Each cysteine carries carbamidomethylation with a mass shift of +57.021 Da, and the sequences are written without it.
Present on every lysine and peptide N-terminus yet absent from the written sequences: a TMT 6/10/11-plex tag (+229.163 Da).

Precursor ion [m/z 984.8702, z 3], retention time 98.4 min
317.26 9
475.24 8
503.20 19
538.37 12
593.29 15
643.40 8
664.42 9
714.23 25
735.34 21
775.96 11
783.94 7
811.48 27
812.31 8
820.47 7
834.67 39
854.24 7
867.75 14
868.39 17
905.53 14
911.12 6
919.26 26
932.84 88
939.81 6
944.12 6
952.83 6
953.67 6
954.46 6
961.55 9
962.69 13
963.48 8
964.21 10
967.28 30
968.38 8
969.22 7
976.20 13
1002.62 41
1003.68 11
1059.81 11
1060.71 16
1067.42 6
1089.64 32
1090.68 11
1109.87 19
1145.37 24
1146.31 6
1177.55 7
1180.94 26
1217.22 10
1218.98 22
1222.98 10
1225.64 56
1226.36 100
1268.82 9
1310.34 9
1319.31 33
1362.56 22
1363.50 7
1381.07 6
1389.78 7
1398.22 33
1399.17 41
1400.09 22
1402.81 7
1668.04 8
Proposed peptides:
1) SWPGYVRPLPPAAIESPAVAAPAYSR [confident]
Precursor mass error: +0.9 ppm
Share of listed intensity explained: 54%
Source protein: Heat shock protein beta-1 (HSPB1, P04792)
Precursor neutral mass: 2951.589 Da
Stretches of unproven order: G4-Y5, V6-R7, P8-L9, P10-A12, A18-V19, P22-S25
Ions assigned:
mz,ion
317.26,b1
475.24,a2
503.20,b2
538.37,b7^2
593.29,y5
643.40,b9^2
664.42,y6
735.34,y7
775.96,b12^2
811.48,b13^2
820.47,b5
834.67,y17^2 or y8
868.39,b14^2
905.53,y9
932.84,b15^2
939.81,y19^2
967.28,b16-H2O^2
976.20,b16^2
1002.62,y10
1003.68,y10 M+1
1067.42,y21^2
1089.64,y11
1090.68,y11 M+1
1109.87,b19^2
1145.37,b20^2
1177.55,y23^2
1180.94,b21^2
1225.64,y24^2
1268.82,b9-NH3
1389.78,b25^2
1402.81,y14
1668.04,y17

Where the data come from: Organism: Homo sapiens. Sample details: material: cells; health: high grade serous ovarian cancer; extract: acetyl-lysine peptide enrichment (acetylome); multiplexed conditions: cell line pairs (platinum-sensitive and resistant), carboplatin 8 h, 24 h or vehicle, plus bridge channel. For digestion, trypsin was used. Measured on Orbitrap Fusion (CID). Fragment m/z values are accurate only to about 0.5.